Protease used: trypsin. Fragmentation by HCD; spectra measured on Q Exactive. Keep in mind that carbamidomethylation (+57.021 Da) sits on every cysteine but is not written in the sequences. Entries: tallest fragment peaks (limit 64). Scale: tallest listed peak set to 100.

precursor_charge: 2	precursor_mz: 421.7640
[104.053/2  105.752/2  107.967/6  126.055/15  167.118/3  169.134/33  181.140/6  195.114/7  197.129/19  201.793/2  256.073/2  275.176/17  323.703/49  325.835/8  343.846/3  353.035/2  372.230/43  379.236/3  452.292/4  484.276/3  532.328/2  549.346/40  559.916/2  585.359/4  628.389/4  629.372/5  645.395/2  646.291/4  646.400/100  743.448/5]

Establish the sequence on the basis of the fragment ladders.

Precursor (2+) at m/z 421.7640: neutral mass 841.513 Da.

y series, read from the C-terminus, beginning at water plus a proton (19.018):
y1 181.140: +162.122 = R(+6.02)
y? 452.292: +271.152 = a gap of unknown composition
y? 549.346: +97.054 = P
y? 646.400: +97.054 = P
y? 743.448: +97.048 = P
Step from the final y ion to the whole peptide (MH+): 99.07 = V

Together the steps give VPPP[gap 271.152]R(+6), with each open stretch written as its mass.

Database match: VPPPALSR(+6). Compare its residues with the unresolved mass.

ALS accounts for the 271.152 gap (calc. 271.153).
Peptide mass: 841.512 Da (calculated).

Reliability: high, 99%
Peaks accounted for: 167.118 -> internal PP-CO, 169.134 -> a2, 181.140 -> y1, 195.114 -> internal PP, 197.129 -> b2, 275.176 -> y5(2+), 323.703 -> y6(2+), 372.230 -> y7(2+), 379.236 -> internal PPAL, 452.292 -> y4, 549.346 -> y5, 628.389 -> y6-H2O, 629.372 -> y6-NH3, 646.400 -> y6, 743.448 -> y7